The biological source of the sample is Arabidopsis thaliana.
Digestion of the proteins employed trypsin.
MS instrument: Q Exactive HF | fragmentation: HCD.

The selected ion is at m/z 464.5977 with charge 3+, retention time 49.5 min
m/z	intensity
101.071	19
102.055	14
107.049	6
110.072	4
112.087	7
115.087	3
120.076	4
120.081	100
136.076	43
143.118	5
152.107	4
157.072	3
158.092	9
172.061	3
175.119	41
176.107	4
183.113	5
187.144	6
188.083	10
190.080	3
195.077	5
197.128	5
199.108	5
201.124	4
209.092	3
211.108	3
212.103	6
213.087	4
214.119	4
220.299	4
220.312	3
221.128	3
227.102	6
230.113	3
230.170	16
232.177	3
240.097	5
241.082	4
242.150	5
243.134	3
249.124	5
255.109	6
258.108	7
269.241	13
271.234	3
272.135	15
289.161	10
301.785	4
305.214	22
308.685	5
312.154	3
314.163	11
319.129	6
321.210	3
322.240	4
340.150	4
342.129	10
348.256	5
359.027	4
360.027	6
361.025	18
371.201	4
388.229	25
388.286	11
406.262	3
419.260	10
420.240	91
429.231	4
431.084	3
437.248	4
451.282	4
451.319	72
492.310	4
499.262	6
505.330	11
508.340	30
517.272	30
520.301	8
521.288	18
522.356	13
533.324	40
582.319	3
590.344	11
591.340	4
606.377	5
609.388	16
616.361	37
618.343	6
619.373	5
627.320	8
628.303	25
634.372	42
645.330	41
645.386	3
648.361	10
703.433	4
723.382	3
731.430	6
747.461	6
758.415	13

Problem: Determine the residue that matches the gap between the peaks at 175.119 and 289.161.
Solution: For a gap of 114.042, the match is asparagine (N), with residue mass 114.043.

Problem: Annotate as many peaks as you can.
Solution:
- y1+ +R, 175.119
- y2+ +N, 289.161
- y3+ +V, 388.229
- y4+ +E, 517.272
- y5+ +Q, 645.330
- y6+ +L, 758.415
- b1+ +(tmtpro)-D, 420.240
- b2+ +I, 533.324
- b3+ +T, 634.372
- b4+ +L, 747.461
- y1-NH3+, 158.092
- y2-NH3+, 272.135
- y3-NH3+, 371.201
- y4-H2O+, 499.262
- y5-H2O+, 627.320
- y5-NH3+, 628.303
- y5-H2O++, 314.163
- b3-H2O+, 616.361
- a2+, 505.330
- a3+, 606.377
- immonium Q, 101.071
- immonium E, 102.055
- immonium R-NH3, 112.087
- tag ion, 305.214

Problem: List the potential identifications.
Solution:
- (tmtpro)-DITLQEVNR (confidence 99%)